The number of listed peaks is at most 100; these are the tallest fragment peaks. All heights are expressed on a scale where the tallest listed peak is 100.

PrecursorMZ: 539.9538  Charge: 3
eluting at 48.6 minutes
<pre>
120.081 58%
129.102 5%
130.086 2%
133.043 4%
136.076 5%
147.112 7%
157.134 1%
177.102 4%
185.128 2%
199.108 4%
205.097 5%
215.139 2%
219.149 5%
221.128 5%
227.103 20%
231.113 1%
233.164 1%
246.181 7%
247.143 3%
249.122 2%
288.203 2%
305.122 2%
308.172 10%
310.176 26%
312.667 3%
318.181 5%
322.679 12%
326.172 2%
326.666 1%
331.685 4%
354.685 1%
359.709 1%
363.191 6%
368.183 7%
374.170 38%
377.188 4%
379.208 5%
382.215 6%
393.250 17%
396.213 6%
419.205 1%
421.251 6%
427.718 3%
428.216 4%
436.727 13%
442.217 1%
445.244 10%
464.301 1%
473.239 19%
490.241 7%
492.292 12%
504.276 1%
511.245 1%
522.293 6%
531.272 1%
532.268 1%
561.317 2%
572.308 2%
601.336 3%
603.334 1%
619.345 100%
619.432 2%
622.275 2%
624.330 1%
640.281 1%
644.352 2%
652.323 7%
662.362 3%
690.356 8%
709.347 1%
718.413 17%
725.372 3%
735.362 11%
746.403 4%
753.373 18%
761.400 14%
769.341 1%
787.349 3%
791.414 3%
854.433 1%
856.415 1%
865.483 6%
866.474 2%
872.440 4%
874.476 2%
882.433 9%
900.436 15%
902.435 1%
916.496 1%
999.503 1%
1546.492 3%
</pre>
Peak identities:
- imm(F), 120.081
- y1-H2O, 129.102
- y1-NH3, 130.086
- imm(C(cam)), 133.043
- y1, 147.112
- internal-LA-CO, 157.134
- internal-LA, 185.128
- internal-PE-CO, 199.108
- internal-FV-CO, 219.149
- internal-TF-CO, 221.128
- internal-PE, 227.103
- internal-TF-H2O, 231.113
- y2, 246.181
- internal-FV, 247.143
- internal-TF, 249.122
- b3, 308.172
- y5²⁺, 310.176
- internal-VPE, 326.172
- b6²⁺, 326.666
- y6²⁺, 359.709
- b7-H2O²⁺, 368.183
- internal-PEF, 374.170
- b7²⁺, 377.188
- internal-GHLA, 379.208
- y3, 393.250
- b4, 421.251
- internal-TFVP, 445.244
- a5, 464.301
- internal-FVPE, 473.239
- b5, 492.292
- y4-H2O, 504.276
- y4, 522.293
- y5-H2O, 601.336
- y5, 619.345
- a6, 624.330
- b6, 652.323
- y6, 718.413
- a7, 725.372
- b7-H2O, 735.362
- b7, 753.373
- y7, 865.483
- a8, 872.440
- b8-H2O, 882.433
- b8, 900.436
- b9, 999.503
Peptide: IGHLAC(cam)TFVPEFVK (confident)
Modified residues: carbamidomethylation on C6 | Calculated mass: 1616.8385 Da | Cleavages seen: 11 of 13 | From protein: Saposin B-type domain-containing protein (PSYICH_LOCUS3014, A0A9P0G9Q4) | Position in protein: 51-64 | Observed mass: 1616.840 Da | Order taken from the database: I1-H3

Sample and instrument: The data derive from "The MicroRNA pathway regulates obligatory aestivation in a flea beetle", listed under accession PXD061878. In terms of species, the sample is from Psylliodes chrysocephalus. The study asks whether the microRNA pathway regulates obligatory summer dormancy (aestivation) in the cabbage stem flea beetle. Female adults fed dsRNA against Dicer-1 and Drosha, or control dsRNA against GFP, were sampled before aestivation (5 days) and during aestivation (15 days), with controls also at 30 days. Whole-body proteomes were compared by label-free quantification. Sample details: material: whole body, adult females (pool of 4). The protease used was trypsin. Fragment spectra were generated by HCD and measured on Q Exactive.